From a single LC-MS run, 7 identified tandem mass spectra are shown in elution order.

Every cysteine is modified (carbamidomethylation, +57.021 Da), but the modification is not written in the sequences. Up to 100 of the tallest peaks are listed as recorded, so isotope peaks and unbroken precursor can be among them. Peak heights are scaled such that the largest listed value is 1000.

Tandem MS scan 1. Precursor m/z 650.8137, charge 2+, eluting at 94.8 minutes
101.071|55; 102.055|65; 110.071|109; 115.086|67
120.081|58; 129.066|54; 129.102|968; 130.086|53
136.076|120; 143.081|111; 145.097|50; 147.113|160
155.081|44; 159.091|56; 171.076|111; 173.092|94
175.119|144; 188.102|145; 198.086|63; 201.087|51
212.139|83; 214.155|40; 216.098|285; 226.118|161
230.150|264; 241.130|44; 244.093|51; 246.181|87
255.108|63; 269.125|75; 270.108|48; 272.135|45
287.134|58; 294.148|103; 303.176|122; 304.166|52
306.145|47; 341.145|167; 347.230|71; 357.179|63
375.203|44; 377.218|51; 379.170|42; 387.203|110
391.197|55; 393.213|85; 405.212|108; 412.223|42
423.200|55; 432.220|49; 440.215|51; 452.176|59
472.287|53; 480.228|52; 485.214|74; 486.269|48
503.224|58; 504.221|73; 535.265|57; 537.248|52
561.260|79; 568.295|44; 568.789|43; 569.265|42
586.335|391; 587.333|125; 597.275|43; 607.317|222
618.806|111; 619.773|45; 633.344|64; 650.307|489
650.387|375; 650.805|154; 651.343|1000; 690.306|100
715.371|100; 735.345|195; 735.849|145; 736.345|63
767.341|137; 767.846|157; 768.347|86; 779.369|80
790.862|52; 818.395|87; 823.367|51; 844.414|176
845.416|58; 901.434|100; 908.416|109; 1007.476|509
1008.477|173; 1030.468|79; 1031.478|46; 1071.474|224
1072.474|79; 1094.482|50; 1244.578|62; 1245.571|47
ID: TKYENELTM[Oxidation]R (prob. 90%)
What each peak is:
| m/z | ion |
|---|---|
| 102.055 | imm. E |
| 136.076 | imm. Y |
| 175.119 | y1 |
| 212.139 | b2-H2O |
| 230.150 | b2 |
| 375.203 | b3-H2O |
| 393.213 | b3 |
| 423.200 | y3 |
| 472.287 | y4-CH4SO |
| 715.371 | y6-CH4SO |
| 779.369 | y6 |
| 844.414 | y7-CH4SO |
| 845.416 | y7-CH4SO 13C |
| 908.416 | y7 |
| 1007.476 | y8-CH4SO |
| 1008.477 | y8-CH4SO 13C |
| 1071.474 | y8 |
| 1072.474 | y8 13C |

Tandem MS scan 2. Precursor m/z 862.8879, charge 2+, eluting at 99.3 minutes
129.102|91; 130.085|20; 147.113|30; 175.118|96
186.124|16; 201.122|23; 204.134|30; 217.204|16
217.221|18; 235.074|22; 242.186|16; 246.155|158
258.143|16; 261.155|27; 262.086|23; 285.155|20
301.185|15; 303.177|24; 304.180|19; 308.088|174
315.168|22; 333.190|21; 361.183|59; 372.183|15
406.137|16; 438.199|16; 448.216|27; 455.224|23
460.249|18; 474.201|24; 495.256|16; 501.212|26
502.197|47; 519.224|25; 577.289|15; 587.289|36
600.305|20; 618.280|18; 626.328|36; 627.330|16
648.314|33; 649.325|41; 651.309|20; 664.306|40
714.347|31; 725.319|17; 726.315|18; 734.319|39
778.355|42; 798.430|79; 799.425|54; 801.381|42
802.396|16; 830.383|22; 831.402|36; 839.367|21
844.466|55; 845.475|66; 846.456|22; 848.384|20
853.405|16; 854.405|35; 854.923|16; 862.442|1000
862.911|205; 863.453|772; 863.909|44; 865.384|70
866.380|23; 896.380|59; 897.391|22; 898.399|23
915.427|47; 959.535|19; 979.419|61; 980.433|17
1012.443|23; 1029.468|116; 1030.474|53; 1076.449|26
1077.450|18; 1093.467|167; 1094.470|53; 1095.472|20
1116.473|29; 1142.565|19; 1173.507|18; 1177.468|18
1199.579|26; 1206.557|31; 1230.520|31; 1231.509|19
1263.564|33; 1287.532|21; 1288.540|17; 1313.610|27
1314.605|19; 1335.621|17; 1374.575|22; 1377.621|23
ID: ISM[Oxidation]NGINNSNGM[Oxidation]VDAR (prob. 99%)
What each peak is:
| m/z | ion |
|---|---|
| 175.118 | y1 |
| 201.122 | b2 |
| 246.155 | y2 |
| 285.155 | internal NGI |
| 361.183 | y3 |
| 406.137 | internal SM[Oxidation]NG |
| 455.224 | b5-CH4SO |
| 460.249 | y4 |
| 501.212 | b5-H2O |
| 502.197 | b5-NH3 |
| 519.224 | b5 |
| 600.305 | y6-CH4SO |
| 664.306 | y6 |
| 714.347 | y7-CH4SO |
| 778.355 | y7 |
| 801.381 | y8-CH4SO |
| 865.384 | y8 |
| 866.380 | y8 13C |
| 915.427 | y9-CH4SO |
| 979.419 | y9 |
| 1029.468 | y10-CH4SO |
| 1030.474 | y10-CH4SO 13C |
| 1076.449 | y10-NH3 |
| 1077.450 | y10-NH3 13C |
| 1093.467 | y10 |
| 1094.470 | y10 13C |
| 1095.472 | y10 13C2 |
| 1199.579 | y12-CH4SO |
| 1206.557 | y11 |
| 1263.564 | y12 |
| 1313.610 | y13-CH4SO |
| 1314.605 | y13-CH4SO 13C |
| 1377.621 | y13 |
Another precursor seems to contribute: DSM[Oxidation]SGGGGYGGGGGYGSER, charge 2, m/z 862.34; its peaks: y4 448.216, y7 725.319, y9 839.367, y10 896.380, y12 1116.473, y15 1287.532

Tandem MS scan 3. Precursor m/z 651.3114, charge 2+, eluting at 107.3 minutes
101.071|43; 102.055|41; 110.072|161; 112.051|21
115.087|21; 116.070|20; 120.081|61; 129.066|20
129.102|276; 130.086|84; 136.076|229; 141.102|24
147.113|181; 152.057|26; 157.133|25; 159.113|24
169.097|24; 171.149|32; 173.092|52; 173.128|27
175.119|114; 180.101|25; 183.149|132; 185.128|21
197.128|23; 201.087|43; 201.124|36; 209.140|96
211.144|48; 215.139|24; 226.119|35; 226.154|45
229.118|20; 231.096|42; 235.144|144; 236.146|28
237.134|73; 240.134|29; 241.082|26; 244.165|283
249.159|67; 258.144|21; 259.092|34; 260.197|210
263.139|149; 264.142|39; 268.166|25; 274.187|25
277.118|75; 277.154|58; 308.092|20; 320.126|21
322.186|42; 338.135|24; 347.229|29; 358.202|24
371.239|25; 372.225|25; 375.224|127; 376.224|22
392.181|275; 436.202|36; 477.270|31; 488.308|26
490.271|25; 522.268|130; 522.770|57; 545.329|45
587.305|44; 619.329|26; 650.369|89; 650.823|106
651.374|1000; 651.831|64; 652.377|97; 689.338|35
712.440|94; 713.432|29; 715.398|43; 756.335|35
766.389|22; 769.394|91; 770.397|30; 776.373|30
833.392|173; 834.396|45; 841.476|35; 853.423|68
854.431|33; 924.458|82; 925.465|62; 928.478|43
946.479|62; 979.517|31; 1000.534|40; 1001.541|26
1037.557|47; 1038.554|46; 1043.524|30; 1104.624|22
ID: EEPLGSGM[Oxidation]NPVR (prob. 99%)
What each peak is:
| m/z | ion |
|---|---|
| 102.055 | a1 |
| 175.119 | y1 |
| 231.096 | a2 |
| 241.082 | b2-H2O |
| 259.092 | b2 |
| 274.187 | y2 |
| 338.135 | b3-H2O |
| 371.239 | y3 |
| 490.271 | y10-CH4SO 2+ |
| 522.268 | y10 2+ |
| 522.770 | y10 2+ 13C |
| 689.338 | y6 |
| 769.394 | y8-CH4SO |
| 770.397 | y8-CH4SO 13C |
| 776.373 | y7 |
| 833.392 | y8 |
| 834.396 | y8 13C |
| 946.479 | y9 |
| 1043.524 | y10 |

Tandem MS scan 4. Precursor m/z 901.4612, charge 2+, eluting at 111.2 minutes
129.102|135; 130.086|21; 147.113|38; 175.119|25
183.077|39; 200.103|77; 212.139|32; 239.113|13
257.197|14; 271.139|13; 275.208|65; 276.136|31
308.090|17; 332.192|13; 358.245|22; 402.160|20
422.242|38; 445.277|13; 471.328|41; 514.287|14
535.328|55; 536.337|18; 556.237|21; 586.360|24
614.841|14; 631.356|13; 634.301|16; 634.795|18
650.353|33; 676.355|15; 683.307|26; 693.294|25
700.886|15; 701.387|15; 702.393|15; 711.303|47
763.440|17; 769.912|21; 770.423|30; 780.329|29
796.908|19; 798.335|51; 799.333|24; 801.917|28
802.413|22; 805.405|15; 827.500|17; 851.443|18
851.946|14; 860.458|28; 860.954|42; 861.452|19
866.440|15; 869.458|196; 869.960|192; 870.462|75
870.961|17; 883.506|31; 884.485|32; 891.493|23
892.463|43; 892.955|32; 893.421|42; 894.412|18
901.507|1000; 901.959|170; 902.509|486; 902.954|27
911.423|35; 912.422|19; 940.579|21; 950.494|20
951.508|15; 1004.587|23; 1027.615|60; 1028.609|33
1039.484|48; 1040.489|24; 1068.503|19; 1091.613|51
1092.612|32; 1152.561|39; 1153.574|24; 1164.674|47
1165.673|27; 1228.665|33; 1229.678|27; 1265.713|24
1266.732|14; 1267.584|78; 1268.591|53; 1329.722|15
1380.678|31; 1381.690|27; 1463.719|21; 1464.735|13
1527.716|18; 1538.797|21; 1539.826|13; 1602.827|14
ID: AQSDATHSIQIDLM[Oxidation]KK (prob. 99%)
What each peak is:
| m/z | ion |
|---|---|
| 129.102 | y1-H2O |
| 130.086 | y1-NH3 |
| 147.113 | y1 |
| 183.077 | b2-NH3 |
| 200.103 | b2 |
| 239.113 | internal TH |
| 257.197 | y2-H2O |
| 275.208 | y2 |
| 276.136 | internal M[Oxidation]K |
| 358.245 | y3-CH4SO |
| 402.160 | b4 |
| 422.242 | y3 |
| 471.328 | y4-CH4SO |
| 535.328 | y4 |
| 556.237 | b6-H2O |
| 586.360 | y5-CH4SO |
| 614.841 | y10 2+ |
| 634.301 | b12 2+ |
| 650.353 | y5 |
| 683.307 | a7 |
| 693.294 | b7-H2O |
| 700.886 | y12 2+ |
| 701.387 | y12 2+ 13C |
| 711.303 | b7 |
| 763.440 | y6 |
| 769.912 | y14-CH4SO 2+ |
| 780.329 | b8-H2O |
| 798.335 | b8 |
| 799.333 | b8 13C |
| 801.917 | y14 2+ |
| 802.413 | y14 2+ 13C |
| 827.500 | y7-CH4SO |
| 869.458 | p-CH4SO 2+ |
| 869.960 | p-CH4SO 2+ 13C |
| 870.462 | p-CH4SO 2+ 13C2 |
| 870.961 | p-CH4SO 2+ 13C3 |
| 891.493 | y7 |
| 892.463 | p-H2O 2+ |
| 893.421 | b9-H2O |
| 911.423 | b9 |
| 912.422 | b9 13C |
| 940.579 | y8-CH4SO |
| 1004.587 | y8 |
| 1027.615 | y9-CH4SO |
| 1028.609 | y9-CH4SO 13C |
| 1039.484 | b10 |
| 1040.489 | b10 13C |
| 1091.613 | y9 |
| 1092.612 | y9 13C |
| 1152.561 | b11 |
| 1153.574 | b11 13C |
| 1164.674 | y10-CH4SO |
| 1165.673 | y10-CH4SO 13C |
| 1228.665 | y10 |
| 1229.678 | y10 13C |
| 1267.584 | b12 |
| 1268.591 | b12 13C |
| 1329.722 | y11 |
| 1380.678 | b13 |
| 1381.690 | b13 13C |
| 1463.719 | b14-CH4SO |
| 1527.716 | b14 |
| 1602.827 | y14 |

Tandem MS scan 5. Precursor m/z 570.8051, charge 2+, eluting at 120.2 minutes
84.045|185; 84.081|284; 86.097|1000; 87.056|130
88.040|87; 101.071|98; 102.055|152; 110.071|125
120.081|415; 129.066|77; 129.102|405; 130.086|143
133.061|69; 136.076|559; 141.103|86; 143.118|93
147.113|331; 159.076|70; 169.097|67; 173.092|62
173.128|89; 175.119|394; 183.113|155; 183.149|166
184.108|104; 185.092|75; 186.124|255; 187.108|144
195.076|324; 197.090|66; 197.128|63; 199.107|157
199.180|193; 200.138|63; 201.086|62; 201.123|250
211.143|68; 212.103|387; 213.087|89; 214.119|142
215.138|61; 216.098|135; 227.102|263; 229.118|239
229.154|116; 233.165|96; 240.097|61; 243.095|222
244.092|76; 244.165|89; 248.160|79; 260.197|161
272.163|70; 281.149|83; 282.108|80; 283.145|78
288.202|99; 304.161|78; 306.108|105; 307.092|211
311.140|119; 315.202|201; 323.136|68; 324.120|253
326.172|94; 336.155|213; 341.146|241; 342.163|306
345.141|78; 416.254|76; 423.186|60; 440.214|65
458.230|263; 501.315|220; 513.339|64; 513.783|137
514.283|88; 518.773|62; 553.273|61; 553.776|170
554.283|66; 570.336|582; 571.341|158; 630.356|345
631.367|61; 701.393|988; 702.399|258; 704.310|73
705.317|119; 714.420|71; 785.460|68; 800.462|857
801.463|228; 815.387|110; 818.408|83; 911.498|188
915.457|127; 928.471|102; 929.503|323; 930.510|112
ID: NPEVAENVLR (prob. 99%)
What each peak is:
| m/z | ion |
|---|---|
| 84.045 | imm. E-H2O |
| 86.097 | imm. L/I |
| 87.056 | a1 |
| 102.055 | imm. E |
| 175.119 | y1 |
| 184.108 | a2 |
| 195.076 | b2-NH3 |
| 212.103 | b2 |
| 288.202 | y2 |
| 323.136 | b3-H2O |
| 324.120 | b3-NH3 |
| 326.172 | internal PEV |
| 341.146 | b3 |
| 423.186 | b4-NH3 |
| 440.214 | b4 |
| 501.315 | y4 |
| 513.783 | y9 2+ |
| 514.283 | y9 2+ 13C |
| 630.356 | y5 |
| 701.393 | y6 |
| 702.399 | y6 13C |
| 800.462 | y7 |
| 801.463 | y7 13C |
| 911.498 | y8-H2O |
| 929.503 | y8 |
| 930.510 | y8 13C |

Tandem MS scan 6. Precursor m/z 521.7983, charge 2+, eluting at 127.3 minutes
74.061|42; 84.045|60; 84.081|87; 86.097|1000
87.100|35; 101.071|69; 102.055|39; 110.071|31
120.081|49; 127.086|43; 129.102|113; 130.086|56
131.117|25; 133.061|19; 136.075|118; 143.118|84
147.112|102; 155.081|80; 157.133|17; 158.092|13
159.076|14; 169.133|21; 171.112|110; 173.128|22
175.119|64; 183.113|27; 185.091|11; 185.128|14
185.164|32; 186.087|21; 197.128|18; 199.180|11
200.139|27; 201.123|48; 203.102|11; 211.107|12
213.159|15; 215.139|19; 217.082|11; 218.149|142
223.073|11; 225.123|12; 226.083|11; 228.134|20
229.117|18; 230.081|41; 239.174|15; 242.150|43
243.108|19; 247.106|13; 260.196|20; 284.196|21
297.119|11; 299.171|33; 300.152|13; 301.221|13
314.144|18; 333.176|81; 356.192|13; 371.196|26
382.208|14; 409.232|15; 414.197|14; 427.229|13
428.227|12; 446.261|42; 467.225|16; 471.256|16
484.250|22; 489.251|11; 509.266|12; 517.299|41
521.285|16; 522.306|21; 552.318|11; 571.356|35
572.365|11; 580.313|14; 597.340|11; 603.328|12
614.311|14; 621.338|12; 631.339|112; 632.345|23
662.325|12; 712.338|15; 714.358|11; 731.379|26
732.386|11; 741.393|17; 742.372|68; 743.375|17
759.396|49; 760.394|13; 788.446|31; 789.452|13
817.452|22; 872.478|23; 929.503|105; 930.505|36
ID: IGLQNAIDAK (prob. 99%)
What each peak is:
| m/z | ion |
|---|---|
| 84.045 | imm. Q-NH3 |
| 84.081 | imm. K-NH3 |
| 86.097 | imm. L/I |
| 87.100 | imm. L/I 13C |
| 101.071 | imm. Q |
| 129.102 | y1-H2O |
| 130.086 | y1-NH3 |
| 143.118 | a2 |
| 147.112 | y1 |
| 157.133 | internal AI-CO |
| 158.092 | internal NA-CO |
| 171.112 | b2 |
| 185.128 | internal AI |
| 186.087 | internal NA |
| 200.139 | y2-H2O |
| 201.123 | y2-NH3 |
| 218.149 | y2 |
| 229.117 | internal ID |
| 242.150 | internal LQ |
| 243.108 | internal QN |
| 284.196 | b3 |
| 299.171 | internal GLQ |
| 314.144 | internal QNA |
| 333.176 | y3 |
| 356.192 | internal LQN |
| 371.196 | y7-H2O 2+ |
| 414.197 | internal NAID |
| 427.229 | internal LQNA |
| 428.227 | y8-NH3 2+ |
| 446.261 | y4 |
| 509.266 | b5-NH3 |
| 517.299 | y5 |
| 580.313 | b6-NH3 |
| 597.340 | b6 |
| 614.311 | y6-NH3 |
| 631.339 | y6 |
| 632.345 | y6 13C |
| 741.393 | y7-H2O |
| 742.372 | y7-NH3 |
| 743.375 | y7-NH3 13C |
| 759.396 | y7 |
| 760.394 | y7 13C |
| 872.478 | y8 |
| 929.503 | y9 |
| 930.505 | y9 13C |

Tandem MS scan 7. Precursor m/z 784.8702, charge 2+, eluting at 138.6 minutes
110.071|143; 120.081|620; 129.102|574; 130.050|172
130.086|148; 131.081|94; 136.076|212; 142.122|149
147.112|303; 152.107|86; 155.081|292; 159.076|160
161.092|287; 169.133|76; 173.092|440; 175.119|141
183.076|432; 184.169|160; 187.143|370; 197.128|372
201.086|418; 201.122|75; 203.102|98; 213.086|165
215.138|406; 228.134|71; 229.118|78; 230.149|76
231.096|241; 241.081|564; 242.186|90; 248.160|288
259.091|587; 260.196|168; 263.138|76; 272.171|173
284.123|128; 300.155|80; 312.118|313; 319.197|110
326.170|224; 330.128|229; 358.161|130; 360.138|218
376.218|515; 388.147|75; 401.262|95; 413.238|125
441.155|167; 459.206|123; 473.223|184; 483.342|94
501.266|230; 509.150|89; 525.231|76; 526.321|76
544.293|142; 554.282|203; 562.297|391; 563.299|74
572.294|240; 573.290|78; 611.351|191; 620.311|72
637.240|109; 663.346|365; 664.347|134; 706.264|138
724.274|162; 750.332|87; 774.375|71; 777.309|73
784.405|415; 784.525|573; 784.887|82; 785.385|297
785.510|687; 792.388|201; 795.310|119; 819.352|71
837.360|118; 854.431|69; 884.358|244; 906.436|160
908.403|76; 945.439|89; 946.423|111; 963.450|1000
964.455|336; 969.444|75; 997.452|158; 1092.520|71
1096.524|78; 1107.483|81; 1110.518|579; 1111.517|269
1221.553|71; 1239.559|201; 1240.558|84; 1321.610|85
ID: LTEEVIKYDDDSAA (prob. 90%)
What each peak is:
| m/z | ion |
|---|---|
| 136.076 | imm. Y |
| 161.092 | y2 |
| 187.143 | a2 |
| 197.128 | b2-H2O |
| 215.138 | b2 |
| 326.170 | b3-H2O |
| 473.223 | b4 |
| 544.293 | a5 |
| 554.282 | b5-H2O |
| 572.294 | b5 |
| 884.358 | y8 |
| 997.452 | y9 |
| 1096.524 | y10 |
| 1321.610 | b11 |
Another precursor seems to contribute: EAEEFGNETWGATK, charge 2, m/z 784.84; its peaks: y1 147.112, b2 201.086, y2 248.160, y3 319.197, b3 330.128, y4 376.218, y5 562.297, y6 663.346, y7 792.388, y9 963.450, y10 1110.518, y11 1239.559

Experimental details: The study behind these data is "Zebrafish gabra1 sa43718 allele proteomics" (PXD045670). Species sampled: Danio rerio. TCA precipitation, PreOmics iST tryptic digestion, C18 nanoLC (180 min gradient), Q Exactive Plus DDA top10 positive mode, label-free spectral counts. The sample: material: whole brain homogenate. Proteins were digested with trypsin.